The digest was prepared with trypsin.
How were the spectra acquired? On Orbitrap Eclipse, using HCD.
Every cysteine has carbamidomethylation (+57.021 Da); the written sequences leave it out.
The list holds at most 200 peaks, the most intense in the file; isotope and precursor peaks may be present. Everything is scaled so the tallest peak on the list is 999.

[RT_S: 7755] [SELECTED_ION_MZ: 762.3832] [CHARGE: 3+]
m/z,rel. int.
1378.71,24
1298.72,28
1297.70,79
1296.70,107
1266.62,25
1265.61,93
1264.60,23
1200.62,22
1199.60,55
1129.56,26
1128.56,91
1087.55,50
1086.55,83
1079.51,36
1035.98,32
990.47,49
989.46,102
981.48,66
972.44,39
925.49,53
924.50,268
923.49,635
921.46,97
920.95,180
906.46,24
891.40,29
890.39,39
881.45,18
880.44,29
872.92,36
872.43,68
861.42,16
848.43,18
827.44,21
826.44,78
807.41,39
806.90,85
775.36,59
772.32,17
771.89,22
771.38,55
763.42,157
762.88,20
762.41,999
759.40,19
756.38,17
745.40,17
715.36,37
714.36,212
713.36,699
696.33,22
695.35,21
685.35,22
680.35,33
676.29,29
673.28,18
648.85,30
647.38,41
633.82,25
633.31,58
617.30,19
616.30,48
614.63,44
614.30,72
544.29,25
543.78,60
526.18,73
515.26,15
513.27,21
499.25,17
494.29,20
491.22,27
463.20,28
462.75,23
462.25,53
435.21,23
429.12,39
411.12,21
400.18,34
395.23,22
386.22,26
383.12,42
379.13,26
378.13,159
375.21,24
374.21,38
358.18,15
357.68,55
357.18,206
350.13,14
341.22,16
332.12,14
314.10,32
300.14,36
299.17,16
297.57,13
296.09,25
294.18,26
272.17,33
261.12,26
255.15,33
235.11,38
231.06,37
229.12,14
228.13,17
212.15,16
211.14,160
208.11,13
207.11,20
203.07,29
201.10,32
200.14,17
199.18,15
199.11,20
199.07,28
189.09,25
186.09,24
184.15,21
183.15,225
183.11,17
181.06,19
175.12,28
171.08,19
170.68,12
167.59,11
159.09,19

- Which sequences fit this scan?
  * DDFLGQVDVPLYPLPTENPR, 99%

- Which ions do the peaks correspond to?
  713.36  y6
923.49  y8
924.50  y8 M+1
183.15  int. PL-CO
714.36  y6 M+1
357.18  y6++
211.14  int. PL
378.13  b3
1296.70  y11
989.46  b9
1086.55  y9
1297.70  y11 M+1
826.44  y7
543.78  y9++
775.36  b7
1199.60  b11
357.68  y6++ M+1
925.49  y8 M+2
462.25  y8++
1087.55  y9 M+1
616.30  y5
890.39  b8
972.44  b9-NH3
374.21  int. PLY
231.06  b2
715.36  y6 M+2
400.18  int. GQVD
272.17  y2
255.15  y2-NH3
648.85  y11++
676.29  b6
203.07  a2
891.40  b8 M+1
175.12  y1
491.22  b4
386.22  y3
379.13  b3 M+1
261.12  int. YP
186.09  int. GQ
906.46  y8-NH3
462.75  y8++ M+1
696.33  y6-NH3
184.15  int. PL-CO M+1
695.35  y6-H2O
827.44  y7 M+1
199.11  int. PT
617.30  y5 M+1
756.38  precursor-H2O+++
228.13  int. QV
212.15  int. PL M+1
299.17  int. LGQ
515.26  y4
350.13  a3
Probably co-isolated: ESDDPMAYIHFTAEGEVTFK (3+), giving y2 294.18, y3 395.23, y8 880.44, y9 981.48, y10 1128.56, y11 1265.61, y12 1378.71